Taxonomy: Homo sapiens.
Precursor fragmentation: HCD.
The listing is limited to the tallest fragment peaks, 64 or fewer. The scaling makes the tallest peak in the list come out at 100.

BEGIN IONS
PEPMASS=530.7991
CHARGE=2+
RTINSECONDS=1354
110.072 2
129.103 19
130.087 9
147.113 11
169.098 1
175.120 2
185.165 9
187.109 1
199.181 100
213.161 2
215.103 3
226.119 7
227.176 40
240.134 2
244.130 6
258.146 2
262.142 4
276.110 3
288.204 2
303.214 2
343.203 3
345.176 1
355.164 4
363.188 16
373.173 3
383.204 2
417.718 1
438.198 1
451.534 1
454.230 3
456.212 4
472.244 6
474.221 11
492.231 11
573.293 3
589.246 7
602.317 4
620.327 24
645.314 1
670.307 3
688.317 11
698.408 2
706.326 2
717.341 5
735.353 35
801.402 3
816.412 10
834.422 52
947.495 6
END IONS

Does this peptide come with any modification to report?
None.

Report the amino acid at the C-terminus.
It is lysine (K).

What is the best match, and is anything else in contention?
LLVDKETDK
Probability: 99%

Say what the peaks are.
129.10 y1-H2O, 130.09 y1-NH3, 147.11 y1, 185.17 internal LV-CO, 187.11 internal VD-CO, 199.18 a2, 213.16 internal LV, 215.10 internal VD, 227.18 b2, 240.13 internal KE-H2O, 244.13 y2-H2O, 258.15 internal KE, 262.14 y2, 345.18 y3-H2O, 355.16 internal DKE-H2O, 363.19 y3, 373.17 internal DKE, 417.72 y7(2+), 472.24 internal VDKE, 474.22 y4-H2O, 492.23 y4, 602.32 y5-H2O, 620.33 y5, 698.41 b6, 717.34 y6-H2O, 735.35 y6, 816.41 y7-H2O, 834.42 y7

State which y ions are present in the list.
y1, y2, y3, y4, y5, y6 and y7.

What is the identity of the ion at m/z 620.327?
At m/z 620.327 the ion is y5, which denotes the last 5 residues (KETDK), charge 1+.

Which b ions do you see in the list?
b2 and b6.